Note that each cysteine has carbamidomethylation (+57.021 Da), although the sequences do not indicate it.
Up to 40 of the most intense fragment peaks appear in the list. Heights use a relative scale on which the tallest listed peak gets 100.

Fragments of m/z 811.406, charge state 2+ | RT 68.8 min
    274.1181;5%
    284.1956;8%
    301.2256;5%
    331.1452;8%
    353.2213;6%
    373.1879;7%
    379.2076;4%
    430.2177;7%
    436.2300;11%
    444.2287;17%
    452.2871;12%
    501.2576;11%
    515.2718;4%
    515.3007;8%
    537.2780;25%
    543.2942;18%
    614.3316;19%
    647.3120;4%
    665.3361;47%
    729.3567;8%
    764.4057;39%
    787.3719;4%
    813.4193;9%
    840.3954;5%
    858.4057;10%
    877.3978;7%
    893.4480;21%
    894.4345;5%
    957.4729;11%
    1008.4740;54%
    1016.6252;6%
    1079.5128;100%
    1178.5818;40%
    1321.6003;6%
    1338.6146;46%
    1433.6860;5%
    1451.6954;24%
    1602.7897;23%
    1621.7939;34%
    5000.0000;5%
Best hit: GILCVADEVQTGFGR, probability 99%
Calculated monoisotopic mass: 1620.7930 Da
Share of listed intensity explained: 83%
Order not shown by the fragments: G1-I2, F13-R15
Assigned peaks:
ion	m/z
b3	284.20
internal-CVA	331.15
internal-LCV	373.19
y3	379.21
y4	436.23
b4	444.23
a5	515.30
y5	537.28
b5	543.29
b6	614.33
y6	665.34
b7	729.36
y7	764.41
b8-H2O	840.40
b8	858.41
y8	893.45
b9	957.47
y9	1008.47
y10	1079.51
y11	1178.58
y12	1338.61
y13-H2O	1433.69
y13	1451.70
prec	1621.79

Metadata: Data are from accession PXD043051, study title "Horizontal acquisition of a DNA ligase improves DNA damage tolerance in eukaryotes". Material from Adineta vaga was analysed. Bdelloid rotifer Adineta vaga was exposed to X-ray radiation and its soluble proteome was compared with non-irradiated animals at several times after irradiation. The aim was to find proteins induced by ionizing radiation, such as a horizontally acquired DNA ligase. Sample details: material: whole animal soluble protein extract. Proteolytic enzyme: trypsin. Measured on timsTOF Pro.